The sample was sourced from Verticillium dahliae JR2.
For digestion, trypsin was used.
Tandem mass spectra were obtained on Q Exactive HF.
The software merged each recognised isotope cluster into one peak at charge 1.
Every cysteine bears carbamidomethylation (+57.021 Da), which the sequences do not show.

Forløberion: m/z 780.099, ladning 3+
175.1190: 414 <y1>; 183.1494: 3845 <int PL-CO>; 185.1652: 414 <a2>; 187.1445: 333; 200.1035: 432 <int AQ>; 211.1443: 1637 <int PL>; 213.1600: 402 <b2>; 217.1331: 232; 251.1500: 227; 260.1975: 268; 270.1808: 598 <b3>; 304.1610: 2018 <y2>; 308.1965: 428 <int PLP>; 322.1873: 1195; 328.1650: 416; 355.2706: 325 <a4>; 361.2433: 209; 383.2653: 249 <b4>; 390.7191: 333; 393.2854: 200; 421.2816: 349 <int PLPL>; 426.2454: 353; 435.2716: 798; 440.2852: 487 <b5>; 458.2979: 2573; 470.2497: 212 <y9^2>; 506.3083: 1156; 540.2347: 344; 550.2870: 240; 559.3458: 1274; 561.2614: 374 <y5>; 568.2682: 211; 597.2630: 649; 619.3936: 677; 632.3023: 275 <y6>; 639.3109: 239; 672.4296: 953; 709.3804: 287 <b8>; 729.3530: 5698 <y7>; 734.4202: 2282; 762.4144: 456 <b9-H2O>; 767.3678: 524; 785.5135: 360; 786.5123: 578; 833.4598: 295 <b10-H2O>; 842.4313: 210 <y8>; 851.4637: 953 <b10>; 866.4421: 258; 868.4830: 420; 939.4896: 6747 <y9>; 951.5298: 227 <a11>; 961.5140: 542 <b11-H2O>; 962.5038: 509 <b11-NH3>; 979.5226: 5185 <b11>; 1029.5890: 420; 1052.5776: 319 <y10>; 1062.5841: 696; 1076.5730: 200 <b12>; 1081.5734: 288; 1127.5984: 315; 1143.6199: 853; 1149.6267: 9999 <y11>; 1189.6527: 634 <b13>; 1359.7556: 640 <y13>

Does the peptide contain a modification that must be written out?
The answer is no.

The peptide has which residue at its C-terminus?
R, that is, arginine.

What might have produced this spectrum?
VLGLGPDGAAQPLPLPLPAAADER (confidence 99%)

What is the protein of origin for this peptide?
Indoleamine 2,3-dioxygenase family protein (BJF96_g7227, A0AA45AKA3), residues 367 to 390.

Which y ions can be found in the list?
y1, y2, y5, y6, y7, y8, y9, y10, y11 and y13.

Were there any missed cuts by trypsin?
Count: 0.

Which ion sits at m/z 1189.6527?
The m/z 1189.6527 peak is b13, meaning the first 13 residues (VLGLGPDGAAQPL), charge 1+.